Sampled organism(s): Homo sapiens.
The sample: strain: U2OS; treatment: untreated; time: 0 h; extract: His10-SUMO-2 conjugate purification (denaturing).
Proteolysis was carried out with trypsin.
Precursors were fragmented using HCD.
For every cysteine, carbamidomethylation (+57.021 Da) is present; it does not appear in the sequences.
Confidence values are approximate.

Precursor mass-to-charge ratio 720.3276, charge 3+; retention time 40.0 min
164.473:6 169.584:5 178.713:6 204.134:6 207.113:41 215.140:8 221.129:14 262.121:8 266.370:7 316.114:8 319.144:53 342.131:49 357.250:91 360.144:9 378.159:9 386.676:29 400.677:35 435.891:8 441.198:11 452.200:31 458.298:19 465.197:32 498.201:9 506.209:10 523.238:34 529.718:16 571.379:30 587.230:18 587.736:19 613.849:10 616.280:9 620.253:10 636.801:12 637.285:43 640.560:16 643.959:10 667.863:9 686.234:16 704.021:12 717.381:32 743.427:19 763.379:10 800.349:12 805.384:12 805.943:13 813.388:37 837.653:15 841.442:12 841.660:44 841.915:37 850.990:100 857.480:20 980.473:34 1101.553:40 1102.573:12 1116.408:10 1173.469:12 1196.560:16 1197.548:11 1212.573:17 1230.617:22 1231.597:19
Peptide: [Carbamyl]-RDHANYEEDENGDITPIK
Posterior probability: 0.99
Precursor error: +2.2 ppm | Intensity explained: 43% | From protein: M-phase phosphoprotein 6 (MPHOSPH6, Q99547)
Fragment assignments:
| m/z | ion |
|---|---|
| 357.250 | y3 |
| 319.144 | b5++ |
| 637.285 | b5 |
| 1101.553 | y10 |
| 400.677 | b6++ |
| 523.238 | b4 |
| 465.197 | b7++ |
| 452.200 | b3 |
| 571.379 | y5 |
| 857.480 | y8 |
| 587.736 | b9++ 13C |
| 458.298 | y4 |
| 743.427 | y7 |
| 587.230 | b9++ |
| 1212.573 | y11-H2O |
| 529.718 | b8++ |
| 800.349 | b6 |
| 1173.469 | b9 |
| 620.253 | b5-NH3 |
| 506.209 | b4-NH3 |
| 262.121 | b4++ |
| 215.140 | internal IT |